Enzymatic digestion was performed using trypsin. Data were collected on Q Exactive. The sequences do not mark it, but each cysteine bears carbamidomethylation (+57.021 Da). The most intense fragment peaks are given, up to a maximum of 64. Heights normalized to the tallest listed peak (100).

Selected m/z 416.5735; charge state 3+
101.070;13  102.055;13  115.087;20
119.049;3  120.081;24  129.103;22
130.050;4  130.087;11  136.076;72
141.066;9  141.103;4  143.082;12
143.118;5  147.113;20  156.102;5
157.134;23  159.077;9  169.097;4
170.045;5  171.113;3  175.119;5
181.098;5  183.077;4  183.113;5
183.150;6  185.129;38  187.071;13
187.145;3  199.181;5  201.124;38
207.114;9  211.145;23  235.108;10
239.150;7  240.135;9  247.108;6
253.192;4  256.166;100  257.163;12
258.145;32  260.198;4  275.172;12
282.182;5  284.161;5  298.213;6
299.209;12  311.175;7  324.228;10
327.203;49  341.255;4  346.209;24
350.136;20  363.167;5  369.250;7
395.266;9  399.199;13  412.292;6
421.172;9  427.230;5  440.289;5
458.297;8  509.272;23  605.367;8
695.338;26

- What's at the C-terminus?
  Lysine, i.e. K.

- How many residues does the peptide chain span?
  Its length is 12 residues.

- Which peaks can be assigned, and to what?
  y1 (147.113), y2 (275.172), y3 (346.209), y4 (509.272), y6 (695.338), b2 (143.082), b3 (256.166), b4 (327.203), b5 (440.289), y1-H2O (129.103), y1-NH3 (130.087), y2-H2O (257.163), y2-NH3 (258.145), a2 (115.087), a4 (299.209), a5 (412.292), internal IG-CO (143.118), internal AL-CO (157.134), internal GE-CO (159.077), internal IG (171.113), internal AL (185.129), internal GE (187.071), internal YA-CO (207.114), internal YA (235.108), internal LAL (298.213), internal GEY (350.136), internal YAQ (363.167), internal ALAL (369.250), internal GEYA (421.172), Q immonium (101.070), E immonium (102.055), Y immonium (136.076)

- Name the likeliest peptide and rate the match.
  AALALIGEYAQK
Reliability: very high

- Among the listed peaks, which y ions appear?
  y1, y2, y3, y4 and y6.

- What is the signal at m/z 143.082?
  The ion b2 gives the peak at m/z 143.082; it corresponds to the first 2 residues (AA), charge 1+.